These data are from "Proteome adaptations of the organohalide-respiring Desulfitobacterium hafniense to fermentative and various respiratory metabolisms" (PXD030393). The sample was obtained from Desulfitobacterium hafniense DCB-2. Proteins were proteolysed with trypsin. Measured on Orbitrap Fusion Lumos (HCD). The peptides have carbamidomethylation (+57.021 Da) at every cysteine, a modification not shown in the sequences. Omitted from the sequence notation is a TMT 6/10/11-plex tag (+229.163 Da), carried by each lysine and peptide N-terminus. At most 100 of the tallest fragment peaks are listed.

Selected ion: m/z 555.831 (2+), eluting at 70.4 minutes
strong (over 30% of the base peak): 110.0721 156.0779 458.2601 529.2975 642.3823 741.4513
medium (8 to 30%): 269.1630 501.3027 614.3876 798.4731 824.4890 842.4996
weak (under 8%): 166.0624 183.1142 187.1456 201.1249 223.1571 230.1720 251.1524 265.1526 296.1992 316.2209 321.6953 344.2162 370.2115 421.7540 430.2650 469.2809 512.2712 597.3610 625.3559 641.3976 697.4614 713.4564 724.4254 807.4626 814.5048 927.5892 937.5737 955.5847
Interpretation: NNAIVTLH
Confidence: near certain
Calculated mass: 1109.6396 Da
Matched intensity: 95%
Backbone bonds with an ion: 7 of 7
From protein: Peptide chain release factor 2 (prfB, B8FYY9)
Taxon: Desulfitobacterium hafniense
Measured neutral mass: 1109.647 Da
Stretches of unproven order: none
Marked peaks: 156.0779 (y1), 269.1630 (y2), 370.2115 (y3), 469.2809 (y4), 344.2162 (b1), 458.2601 (b2), 529.2975 (b3), 642.3823 (b4), 741.4513 (b5), 842.4996 (b6), 955.5847 (b7), 251.1524 (y2-H2O), 512.2712 (b3-NH3), 625.3559 (b4-NH3), 724.4254 (b5-NH3), 824.4890 (b6-H2O), 937.5737 (b7-H2O), 316.2209 (a1), 430.2650 (a2), 501.3027 (a3), 614.3876 (a4), 713.4564 (a5), 814.5048 (a6), 927.5892 (a7), 183.1142 (int(VT-H2O)), 201.1249 (int(VT)), 110.0721 (immonium H), 230.1720 (intact tag)